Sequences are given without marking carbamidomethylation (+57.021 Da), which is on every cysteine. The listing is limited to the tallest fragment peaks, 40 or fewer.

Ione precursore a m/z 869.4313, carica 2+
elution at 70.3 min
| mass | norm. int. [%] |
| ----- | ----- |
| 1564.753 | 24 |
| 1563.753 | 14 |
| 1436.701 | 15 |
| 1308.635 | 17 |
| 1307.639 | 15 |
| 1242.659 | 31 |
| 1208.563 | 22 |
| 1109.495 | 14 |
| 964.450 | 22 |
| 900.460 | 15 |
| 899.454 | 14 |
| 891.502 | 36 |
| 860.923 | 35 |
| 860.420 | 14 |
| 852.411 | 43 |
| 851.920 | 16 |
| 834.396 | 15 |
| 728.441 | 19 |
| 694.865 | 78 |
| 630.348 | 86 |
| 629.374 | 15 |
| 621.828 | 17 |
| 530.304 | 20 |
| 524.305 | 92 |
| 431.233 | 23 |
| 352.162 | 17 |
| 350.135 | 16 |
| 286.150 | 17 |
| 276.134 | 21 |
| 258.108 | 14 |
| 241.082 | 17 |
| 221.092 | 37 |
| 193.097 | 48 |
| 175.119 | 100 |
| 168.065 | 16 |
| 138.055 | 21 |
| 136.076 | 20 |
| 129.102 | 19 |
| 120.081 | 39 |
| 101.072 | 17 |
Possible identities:
- GYEEPDRYVVVGAQR | 0.99
Monoisotopic mass: 1736.8482 Da
Error: -0.1 ppm
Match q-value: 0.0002
Protein match: Transferrin receptor protein 1 (Tfrc, Q62351)
Residues: 397-411
Species: Mus musculus
Precursor neutral mass: 1736.848 Da
Order not fixed by the main ion series: G1-Y2, P5-D6, G12-Q14
Fragment matches:
  101.072 immonium Q
  136.076 immonium Y
  175.119 y1
  193.097 a2
  221.092 b2
  286.150 y2-NH3
  350.135 b3
  431.233 y4
  524.305 y9^2
  530.304 y5
  621.828 y11-NH3^2
  629.374 y6
  630.348 y11^2
  694.865 y12^2
  728.441 y7
  860.420 parent-H2O^2
  860.923 parent-NH3^2
  891.502 y8
  1109.495 b9
  1208.563 b10
  1242.659 y11-NH3
  1307.639 b11
  1308.635 b11 isotope
  1563.753 b14
  1564.753 b14 isotope

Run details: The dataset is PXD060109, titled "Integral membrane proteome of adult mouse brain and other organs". The sample was taken from Mus musculus. The proteins had been digested by trypsin.